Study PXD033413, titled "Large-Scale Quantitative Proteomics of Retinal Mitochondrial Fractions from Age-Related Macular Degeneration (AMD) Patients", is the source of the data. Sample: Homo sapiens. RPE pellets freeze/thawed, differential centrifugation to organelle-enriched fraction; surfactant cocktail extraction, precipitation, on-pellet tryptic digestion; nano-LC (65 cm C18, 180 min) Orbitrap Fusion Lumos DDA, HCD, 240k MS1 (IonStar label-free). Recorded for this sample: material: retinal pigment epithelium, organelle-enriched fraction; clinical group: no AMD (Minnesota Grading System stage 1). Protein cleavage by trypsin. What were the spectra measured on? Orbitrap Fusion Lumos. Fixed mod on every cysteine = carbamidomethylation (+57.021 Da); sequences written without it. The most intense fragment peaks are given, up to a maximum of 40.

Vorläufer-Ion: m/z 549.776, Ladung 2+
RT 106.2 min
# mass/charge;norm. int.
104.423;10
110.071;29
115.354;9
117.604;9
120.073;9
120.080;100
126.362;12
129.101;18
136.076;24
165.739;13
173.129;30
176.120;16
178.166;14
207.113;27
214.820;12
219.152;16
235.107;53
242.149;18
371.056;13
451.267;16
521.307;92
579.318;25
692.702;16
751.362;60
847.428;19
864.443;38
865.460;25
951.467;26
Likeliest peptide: FSLGDFGDLK
Match confidence: 90%
Chemical formula: C51H75N11O16 | Calculated monoisotopic mass: 1097.5393 Da | Share of listed intensity explained: 49% | Protein: Retinal guanylyl cyclase 2 (GUCY2F, P51841) | Taxon: Homo sapiens | Precursor neutral mass: 1097.537 Da | Residues whose order the peaks leave open: G4-D5, F6-K10
Explained peaks:
mz,ion
120.08,imm(F)
129.10,y1-18
207.11,a2
235.11,b2
579.32,y5
751.36,y7
847.43,y8-17
864.44,y8
951.47,y9